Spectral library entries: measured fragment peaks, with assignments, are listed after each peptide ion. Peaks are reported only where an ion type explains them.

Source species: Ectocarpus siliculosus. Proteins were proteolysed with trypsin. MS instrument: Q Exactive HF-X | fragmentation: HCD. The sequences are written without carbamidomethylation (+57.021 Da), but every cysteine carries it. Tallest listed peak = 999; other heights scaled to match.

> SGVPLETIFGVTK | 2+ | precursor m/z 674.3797
102.055 506 imm E
120.081 956 imm F
129.102 614 y1-H2O
130.086 163 y1-NH3
147.113 308 y1
244.130 213 b3
248.161 149 y2
340.188 231 int. PLE
404.249 147 y4
551.319 245 y5
552.820 999 y10++
765.450 270 y7
894.492 659 y8
1007.589 245 y9
1104.643 515 y10
Certainty: 99%

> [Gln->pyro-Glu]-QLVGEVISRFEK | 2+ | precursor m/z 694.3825
101.071 108 imm Q
102.055 252 imm E
120.081 999 imm F
129.103 613 y1-H2O
130.086 190 y1-NH3
147.113 338 y1
258.145 98 y2-H2O
286.140 298 int. VGE
296.198 102 a3
324.191 261 b3
381.213 205 b4
510.255 263 b5
532.784 256 y9++
582.323 190 y10++
609.328 103 b6
666.350 296 y5
779.442 461 y6
878.509 357 y7
1064.573 262 y9
Certainty: 99%

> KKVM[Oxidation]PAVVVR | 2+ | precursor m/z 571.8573
84.082 999 imm K-NH3
101.108 153 a1
175.120 601 y1
257.197 322 b2
356.265 167 b3
439.302 149 b4-CH4SO
475.812 117 y9-CH4SO++
507.811 600 y9++
539.862 575 prec-CH4SO++
640.415 644 y6
723.450 181 y7-CH4SO
787.451 302 y7
822.521 518 y8-CH4SO
886.517 405 y8
Certainty: 99%